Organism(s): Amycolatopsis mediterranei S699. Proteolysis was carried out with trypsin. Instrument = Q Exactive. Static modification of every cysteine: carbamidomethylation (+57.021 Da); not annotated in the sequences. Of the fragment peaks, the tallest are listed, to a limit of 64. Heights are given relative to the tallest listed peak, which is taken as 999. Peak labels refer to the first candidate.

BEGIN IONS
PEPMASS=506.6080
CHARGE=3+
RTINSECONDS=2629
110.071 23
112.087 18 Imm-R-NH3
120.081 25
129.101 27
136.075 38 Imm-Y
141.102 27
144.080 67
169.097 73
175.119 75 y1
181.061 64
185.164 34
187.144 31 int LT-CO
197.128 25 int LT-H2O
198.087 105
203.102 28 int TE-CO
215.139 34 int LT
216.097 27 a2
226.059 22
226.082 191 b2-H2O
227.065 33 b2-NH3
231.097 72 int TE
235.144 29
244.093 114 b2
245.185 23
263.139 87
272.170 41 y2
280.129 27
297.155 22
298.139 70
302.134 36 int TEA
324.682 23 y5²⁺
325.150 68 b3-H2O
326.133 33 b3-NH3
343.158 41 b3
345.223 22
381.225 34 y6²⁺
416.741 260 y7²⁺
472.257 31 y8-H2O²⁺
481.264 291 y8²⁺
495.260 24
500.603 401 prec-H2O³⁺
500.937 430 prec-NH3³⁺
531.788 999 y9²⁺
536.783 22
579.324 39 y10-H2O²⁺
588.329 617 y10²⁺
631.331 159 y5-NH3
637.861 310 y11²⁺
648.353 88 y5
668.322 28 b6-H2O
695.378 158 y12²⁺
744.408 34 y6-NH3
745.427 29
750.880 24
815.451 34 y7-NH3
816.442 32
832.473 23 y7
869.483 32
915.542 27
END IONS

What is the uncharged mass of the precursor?
1516.802 Da, calculated as (m/z − 1.00728) × 3.

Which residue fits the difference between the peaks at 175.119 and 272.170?
The difference is 97.051, which corresponds to proline (P), residue mass 97.053.

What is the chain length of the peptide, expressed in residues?
13 residues in total.

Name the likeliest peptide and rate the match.
QDVLTEALGYRPR (confident)

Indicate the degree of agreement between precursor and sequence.
Theory gives m/z 506.6072; the error is then +1.6 ppm.